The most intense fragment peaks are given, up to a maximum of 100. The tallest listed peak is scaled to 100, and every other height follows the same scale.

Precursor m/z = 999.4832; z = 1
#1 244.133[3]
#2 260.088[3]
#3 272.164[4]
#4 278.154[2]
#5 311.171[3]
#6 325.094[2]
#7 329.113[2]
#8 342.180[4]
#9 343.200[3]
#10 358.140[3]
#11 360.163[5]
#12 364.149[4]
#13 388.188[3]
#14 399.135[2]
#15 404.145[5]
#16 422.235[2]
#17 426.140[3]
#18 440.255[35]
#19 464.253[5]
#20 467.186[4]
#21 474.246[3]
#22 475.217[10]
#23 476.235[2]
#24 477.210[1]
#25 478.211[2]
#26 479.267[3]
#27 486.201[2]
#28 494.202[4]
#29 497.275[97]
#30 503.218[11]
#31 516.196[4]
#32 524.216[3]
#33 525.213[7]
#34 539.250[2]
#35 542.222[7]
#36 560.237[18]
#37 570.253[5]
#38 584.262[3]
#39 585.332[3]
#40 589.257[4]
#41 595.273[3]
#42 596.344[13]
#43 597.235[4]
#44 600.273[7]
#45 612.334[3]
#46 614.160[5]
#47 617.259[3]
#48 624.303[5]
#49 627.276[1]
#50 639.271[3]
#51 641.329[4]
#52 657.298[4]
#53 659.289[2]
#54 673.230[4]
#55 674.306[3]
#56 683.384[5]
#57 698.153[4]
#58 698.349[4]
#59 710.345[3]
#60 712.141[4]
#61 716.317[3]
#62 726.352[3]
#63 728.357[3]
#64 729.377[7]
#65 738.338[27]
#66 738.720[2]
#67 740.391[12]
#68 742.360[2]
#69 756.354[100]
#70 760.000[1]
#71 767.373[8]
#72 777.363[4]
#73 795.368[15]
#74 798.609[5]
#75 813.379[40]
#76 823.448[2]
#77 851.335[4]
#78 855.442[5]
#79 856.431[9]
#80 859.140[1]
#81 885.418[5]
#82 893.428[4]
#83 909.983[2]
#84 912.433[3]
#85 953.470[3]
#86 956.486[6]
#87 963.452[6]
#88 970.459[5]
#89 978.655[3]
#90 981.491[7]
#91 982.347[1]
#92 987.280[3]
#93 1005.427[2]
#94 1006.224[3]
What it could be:
1) GSDGSVGPVGPA, probability 99%
Mods: none
Precursor mass error: +9.0 ppm
Explained intensity: 63%
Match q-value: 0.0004
Order taken from the database: G1-S2, P11-A12
Peak assignments: 244.13 (y(3)), 260.09 (b(3)), 311.17 (internal GPVG), 343.20 (y(4)), 404.15 (b(5)), 440.26 (y(5)), 475.22 (a(6)), 497.28 (y(6)), 503.22 (b(6)), 542.22 (b(7)-H2O), 560.24 (b(7)), 596.34 (y(7)), 639.27 (b(8)-H2O), 657.30 (b(8)), 683.38 (y(8)), 728.36 (a(9)), 738.34 (b(9)-H2O), 740.39 (y(9)), 756.35 (b(9)), 795.37 (b(10)-H2O), 813.38 (b(10)), 855.44 (y(10)), 981.49 (p-H2O)

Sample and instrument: Sample species: Homo sapiens. The study asks how interferon-alpha changes the HLA class I peptide repertoire presented by pancreatic beta cells, relevant to type 1 diabetes. This dataset holds the validation arm: HLA-I-bound peptides eluted from untreated primary human islet preparations from two non-diabetic donors, each injected twice. Conditions of this sample: material: pancreatic islets; clinical group: non-diabetic donor; treatment: none (untreated); extract: HLA class I-bound peptides (W6/32 immunoprecipitation). Measurement was carried out with no protease digestion. Spectra from timsTOF SCP.